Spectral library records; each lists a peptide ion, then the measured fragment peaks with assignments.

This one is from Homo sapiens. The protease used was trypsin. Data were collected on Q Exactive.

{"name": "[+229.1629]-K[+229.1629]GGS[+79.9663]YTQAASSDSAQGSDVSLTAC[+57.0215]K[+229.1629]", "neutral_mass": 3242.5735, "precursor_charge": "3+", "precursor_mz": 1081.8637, "masses": [1266.656,1233.698,1209.637,1162.660,1122.599,1034.602,1016.591,1007.575,972.597,933.563,908.506,905.562,840.934,831.927,821.474,806.422,797.416,788.912,770.489,708.390,701.471,696.891,696.385,689.416,687.381,666.342,661.878,652.871,644.450,626.356,621.818,617.353,607.343,603.355,590.837,587.427,581.834,572.829,567.837,559.822,559.434,557.789,536.306,526.816,526.320,521.303,517.805,508.799,503.808,467.283,463.307,462.289,453.284,385.749,376.275,370.136,351.239,343.125,272.087,256.092,248.180,230.170,188.159,176.160], "heights": [0.15,0.09,0.08,0.16,0.11,0.14,0.07,0.21,0.06,0.10,0.62,0.07,0.07,0.07,0.30,0.07,0.19,0.07,0.22,0.79,0.09,0.09,0.06,0.09,0.06,0.07,0.11,0.27,0.07,0.12,0.08,0.40,0.53,0.08,0.17,0.20,0.57,0.12,0.14,0.07,0.07,0.09,0.58,0.08,0.08,0.12,0.18,0.12,0.06,0.13,0.09,0.08,0.14,0.26,0.47,0.06,0.08,0.09,0.09,0.09,0.15,1.00,0.13,0.13], "ann": ["y10","b8-H3PO4","y9","b7-H3PO4","y8","b6-H3PO4","","y7","","b5-H3PO4","y6","","b13-H3PO4^2","","y5","","b12-H3PO4^2","","b4-H3PO4","y4","b3","b10-H3PO4^2 M+1","b10-H3PO4^2","","","b8^2","","b9-H3PO4^2","b2","","b7-H2O^2","b8-H3PO4^2","y3","","","b1","b7-H3PO4^2","","","","a1","b6-H2O^2","y2","","","","b6-H3PO4^2","","","b5-H3PO4^2","","","","b4-H3PO4^2","y1","","b3^2","","","","","cleaved tag","",""]}
P(correct): 98%

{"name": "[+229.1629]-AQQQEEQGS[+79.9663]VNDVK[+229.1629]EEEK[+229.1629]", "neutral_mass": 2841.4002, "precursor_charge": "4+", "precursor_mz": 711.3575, "masses": [1516.786,1291.672,1290.674,1197.569,1120.660,1062.601,963.534,943.466,915.471,892.974,837.457,814.424,808.947,797.397,786.429,774.436,763.402,745.391,724.902,716.391,685.382,667.881,657.387,634.360,616.349,610.367,574.350,560.834,557.324,540.296,529.329,505.317,487.308,446.292,429.265,412.239,407.715,401.270,386.259,376.275,369.139,352.113,351.129,318.233,309.155,301.207,287.678,279.165,273.212,259.091,258.108,248.180,241.081,240.097,230.170,223.650,215.136,213.087,198.123,195.076,188.159,176.159,141.102,124.076], "heights": [0.06,0.09,0.06,0.06,0.06,0.09,0.08,0.24,0.08,0.11,0.36,0.44,0.07,0.08,0.15,0.07,0.21,0.07,0.37,0.06,0.49,0.17,0.14,0.17,0.07,0.47,0.15,0.30,0.82,0.08,0.21,0.23,0.07,0.36,1.00,0.17,0.07,0.13,0.05,0.35,0.07,0.11,0.07,0.10,0.14,0.66,0.10,0.16,0.15,0.06,0.11,0.08,0.29,0.36,0.92,0.08,0.08,0.06,0.13,0.08,0.09,0.10,0.10,0.08], "ann": ["","","","b9-H3PO4","y5","","","b6","a6","","y11-H3PO4^2","b5","y10-H3PO4^2","b5-NH3","a5","y9^2","y4","y4-H2O","y8^2","y8-NH3^2","b4","y7^2","a4","y3","y3-H2O","y6^2","","y5^2","b3","b3-NH3","a3","y2","y2-H2O","","b2","b2-NH3","","a2","","y1","","","","","","b1","","","a1","int EE","int QE","","int EE-H2O","int QE-H2O","cleaved tag","","","","","","","","",""]}
P(correct): 99%